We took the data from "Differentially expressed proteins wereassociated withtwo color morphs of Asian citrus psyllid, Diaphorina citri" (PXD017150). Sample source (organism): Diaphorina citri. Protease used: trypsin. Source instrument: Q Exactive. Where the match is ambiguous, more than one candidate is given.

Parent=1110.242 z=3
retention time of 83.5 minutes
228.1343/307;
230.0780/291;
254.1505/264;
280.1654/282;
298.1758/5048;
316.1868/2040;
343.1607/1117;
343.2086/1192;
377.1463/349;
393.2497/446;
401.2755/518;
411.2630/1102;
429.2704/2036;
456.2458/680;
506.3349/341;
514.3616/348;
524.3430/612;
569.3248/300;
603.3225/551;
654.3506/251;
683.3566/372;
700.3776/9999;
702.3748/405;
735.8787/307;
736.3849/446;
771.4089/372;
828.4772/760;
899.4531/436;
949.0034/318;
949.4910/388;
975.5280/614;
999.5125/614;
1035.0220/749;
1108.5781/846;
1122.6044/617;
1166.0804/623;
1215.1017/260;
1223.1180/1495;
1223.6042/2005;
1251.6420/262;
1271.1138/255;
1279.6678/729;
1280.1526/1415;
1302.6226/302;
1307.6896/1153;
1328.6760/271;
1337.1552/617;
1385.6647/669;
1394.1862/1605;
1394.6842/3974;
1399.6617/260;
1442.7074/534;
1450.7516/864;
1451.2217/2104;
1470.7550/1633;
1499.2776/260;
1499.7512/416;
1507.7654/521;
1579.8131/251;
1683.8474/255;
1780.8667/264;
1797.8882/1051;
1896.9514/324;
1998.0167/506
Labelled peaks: 343.21 is y3, 603.32 is y5, 700.38 is y6, 828.48 is y7, 975.53 is y8, 1122.60 is y9, 1307.69 is y11, 654.35 is y11^2, 1470.76 is y12, 735.88 is y12^2, 1683.85 is y14, 1797.89 is y15, 899.45 is y15^2, 1896.95 is y16, 949.00 is y16^2, 1998.02 is y17, 999.51 is y17^2, 1035.02 is y18^2, 1108.58 is y19^2, 1166.08 is y20^2, 1223.12 is y21^2, 1279.67 is y22^2, 1337.16 is y23^2, 1394.19 is y24^2, 316.19 is b3, 429.27 is b4, 683.36 is y6-NH3, 1780.87 is y15-NH3, 1271.11 is y22-NH3^2, 1385.66 is y24-NH3^2, 298.18 is b3-H2O, 411.26 is b4-H2O, 524.34 is b5-H2O, 401.28 is a4, 228.13 is LN internal, 230.08 is ND internal, 343.16 is LND internal, 377.15 is NDF internal, 456.25 is LLND internal, 736.38 is y12^2+i, 1394.68 is y24^2+i
Leading candidate: TTILLNDINDFATVNNVYGQFFKPPYPAR [very high]
Chemical formula: C155H230N38O44
Matched intensity: 79%
Backbone bonds with an ion: 21 of 28
Order taken from the database: T1-I3, N16-V17, G19-Q20, P25-Y26, P27-R29